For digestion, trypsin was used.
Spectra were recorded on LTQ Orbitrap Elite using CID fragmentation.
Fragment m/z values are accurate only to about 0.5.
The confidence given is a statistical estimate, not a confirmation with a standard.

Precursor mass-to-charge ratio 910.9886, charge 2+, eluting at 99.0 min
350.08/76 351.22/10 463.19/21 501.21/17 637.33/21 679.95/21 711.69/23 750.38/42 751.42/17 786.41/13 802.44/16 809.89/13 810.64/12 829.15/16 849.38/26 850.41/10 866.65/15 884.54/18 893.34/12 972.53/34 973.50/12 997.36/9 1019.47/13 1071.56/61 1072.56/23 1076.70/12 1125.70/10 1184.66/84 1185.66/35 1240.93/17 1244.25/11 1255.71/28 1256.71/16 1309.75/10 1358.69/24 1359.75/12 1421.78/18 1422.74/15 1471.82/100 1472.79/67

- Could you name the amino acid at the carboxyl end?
  A = alanine.

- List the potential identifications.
  AMVSKGDLGLVIACLPYA (firm, 99%)

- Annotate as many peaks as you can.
  1471.82 -> b15, 1184.66 -> b12, 350.08 -> y3, 1472.79 -> b15 iso1, 1071.56 -> b11, 750.38 -> y7, 1185.66 -> b12 iso1, 972.53 -> b10, 1255.71 -> b13, 849.38 -> y8, 1358.69 -> b14, 1072.56 -> b11 iso1, 679.95 -> b14(2+), 463.19 -> y4, 637.33 -> y6, 751.42 -> y7 iso1, 1256.71 -> b13 iso1, 802.44 -> b8, 866.65 -> b17(2+) or y17-H2O(2+), 809.89 -> y16(2+), 1019.47 -> y10, 973.50 -> b10 iso1, 1359.75 -> b14 iso1, 351.22 -> y3 iso1, 850.41 -> y8 iso1